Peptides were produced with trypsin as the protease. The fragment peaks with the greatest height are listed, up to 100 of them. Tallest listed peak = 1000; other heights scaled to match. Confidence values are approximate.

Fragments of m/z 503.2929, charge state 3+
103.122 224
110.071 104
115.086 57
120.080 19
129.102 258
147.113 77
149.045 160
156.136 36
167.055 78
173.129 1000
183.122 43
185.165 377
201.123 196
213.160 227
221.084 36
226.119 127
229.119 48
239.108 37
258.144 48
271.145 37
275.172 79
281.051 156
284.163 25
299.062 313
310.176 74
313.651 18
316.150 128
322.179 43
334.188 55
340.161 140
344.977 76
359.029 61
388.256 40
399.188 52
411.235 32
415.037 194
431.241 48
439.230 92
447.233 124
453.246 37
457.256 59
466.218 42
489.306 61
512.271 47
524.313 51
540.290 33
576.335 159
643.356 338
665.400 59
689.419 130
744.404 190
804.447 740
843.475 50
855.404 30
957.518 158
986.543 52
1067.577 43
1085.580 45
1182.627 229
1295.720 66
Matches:
  VILPQNVTPVHYK, 0.99
Mods: none
Molecular formula: C71H114N18O18
Precursor mass error: +0.7 ppm
Intensity explained: 37%
Bond coverage: 10 of 12
Measured neutral mass: 1506.857 Da
Residues the ladder does not order: V1-I2, P9-V10
Fragment matches: 110.071 (Imm-H), 129.102 (y1-H2O), 147.113 (y1), 185.165 (a2), 213.160 (b2), 310.176 (y2), 322.179 (y5++), 334.188 (internal PVH), 340.161 (internal PQN), 439.230 (internal PQNV), 447.233 (y3), 453.246 (internal LPQN), 643.356 (y5), 665.400 (b6), 744.404 (y6), 843.475 (y7), 957.518 (y8), 1067.577 (y9-H2O), 1085.580 (y9), 1182.627 (y10), 1295.720 (y11)